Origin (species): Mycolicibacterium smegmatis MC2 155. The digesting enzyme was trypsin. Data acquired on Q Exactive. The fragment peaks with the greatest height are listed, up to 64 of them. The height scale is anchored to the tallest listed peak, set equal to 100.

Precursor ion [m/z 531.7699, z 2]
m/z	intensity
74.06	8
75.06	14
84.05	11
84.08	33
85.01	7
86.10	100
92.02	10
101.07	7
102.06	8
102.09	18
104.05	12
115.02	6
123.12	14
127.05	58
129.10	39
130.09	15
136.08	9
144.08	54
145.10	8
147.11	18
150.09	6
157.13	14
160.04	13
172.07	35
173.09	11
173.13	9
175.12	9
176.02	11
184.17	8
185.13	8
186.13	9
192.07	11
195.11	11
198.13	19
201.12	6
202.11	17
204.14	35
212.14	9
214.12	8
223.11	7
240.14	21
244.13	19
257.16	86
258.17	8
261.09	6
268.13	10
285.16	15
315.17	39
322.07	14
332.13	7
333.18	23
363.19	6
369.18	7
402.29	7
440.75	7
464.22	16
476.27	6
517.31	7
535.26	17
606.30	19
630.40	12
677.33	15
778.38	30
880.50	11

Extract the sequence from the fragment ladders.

From precursor m/z 531.7699 and charge 2+, the neutral mass comes to 1061.525 Da.

y ladder (C-terminus first), start = water + proton (19.018):
y1 147.11: +128.09 = K
y2 204.14: +57.03 = G
y3 333.18: +129.04 = E
y4 464.22: +131.04 = M
y5 535.26: +71.04 = A
y6 606.30: +71.04 = A
y7 677.33: +71.03 = A
y8 778.38: +101.05 = T
The gap from the last y ion to the whole peptide (MH+) is 284.15, which corresponds to maybe Q + R; order not shown

Here is the b series, read from the N-terminus and starting from a proton (1.007):
b(n) 172.07: +171.06 = maybe G + N; order not shown
b(n) 285.16: +113.09 = L/I

Putting the steps together: [gap 171.06]LTAAAMEGK. This is not a full sequence. I and L are not distinguished.

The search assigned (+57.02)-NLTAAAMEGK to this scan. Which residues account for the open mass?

- (+57.02)-N: calculated 171.064, observed 171.06
Calculated mass 1061.518 Da; observed 1061.525 Da.

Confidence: highly likely, 90%
Fragment matches: 74.06 is imm(T), 84.05 is imm(E-H2O), 84.08 is imm(K-NH3), 86.10 is imm(L/I), 102.06 is imm(E), 104.05 is imm(M), 129.10 is y1-H2O, 130.09 is y1-NH3, 144.08 is a1, 145.10 is int TA-CO, 147.11 is y1, 172.07 is b1, 173.09 is int TA, 186.13 is y2-H2O, 204.14 is y2, 214.12 is int AAA, 244.13 is int TAA, 257.16 is a2, 261.09 is int ME, 268.13 is y5^2, 285.16 is b2, 315.17 is y3-H2O, 332.13 is int AME, 333.18 is y3, 369.18 is b3-NH3, 464.22 is y4, 535.26 is y5, 606.30 is y6, 677.33 is y7, 778.38 is y8